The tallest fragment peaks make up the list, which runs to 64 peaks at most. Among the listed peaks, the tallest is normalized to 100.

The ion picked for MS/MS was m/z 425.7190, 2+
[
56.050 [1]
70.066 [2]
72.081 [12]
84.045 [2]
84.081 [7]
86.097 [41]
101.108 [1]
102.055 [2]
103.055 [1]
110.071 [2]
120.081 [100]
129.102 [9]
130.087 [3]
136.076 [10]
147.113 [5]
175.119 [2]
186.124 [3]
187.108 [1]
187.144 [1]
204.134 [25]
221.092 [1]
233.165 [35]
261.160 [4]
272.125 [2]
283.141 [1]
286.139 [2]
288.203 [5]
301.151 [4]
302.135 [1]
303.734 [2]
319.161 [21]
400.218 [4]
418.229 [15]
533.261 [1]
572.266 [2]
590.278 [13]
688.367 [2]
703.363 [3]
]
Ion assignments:
y1 +K 147.113
y2 +G 204.134
y3 +N[+0.9840] 319.161
y4 +V 418.229
y5 +D 533.261
y6 +G 590.278
y7 +L 703.363
b2 +FL 261.160
y1-H2O 129.102
y1-NH3 130.087
y2-H2O 186.124
y2-NH3 187.108
y3-H2O 301.151
y3-NH3 302.135
y4-H2O 400.218
y6-H2O 572.266
a2 233.165
int GDV 272.125
int LGD 286.139
Imm-V 72.081
Imm-K-NH3 84.081
Imm-L/I 86.097
Imm-K 101.108
Imm-F 120.081
Best candidate: FLGDVN[+0.9840]GK - high, 99%
Mods: deamidation on N6
Theoretical neutral mass: 849.4232 Da
Error: +0.3 ppm
Backbone bonds with an ion: 7 of 7
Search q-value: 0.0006
Residues the ladder does not order: none

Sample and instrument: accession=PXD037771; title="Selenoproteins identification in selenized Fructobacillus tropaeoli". The biological material was derived from Fructobacillus tropaeoli. Conditions of this sample: strain: CRL 2034; material: cell-free extract; medium: MRSf; time: 24 h growth; extract: size-exclusion chromatography selenium peak fraction, trypsin digest. Protease used: trypsin. The instrument in this experiment was Q Exactive HF; ions were fragmented by HCD.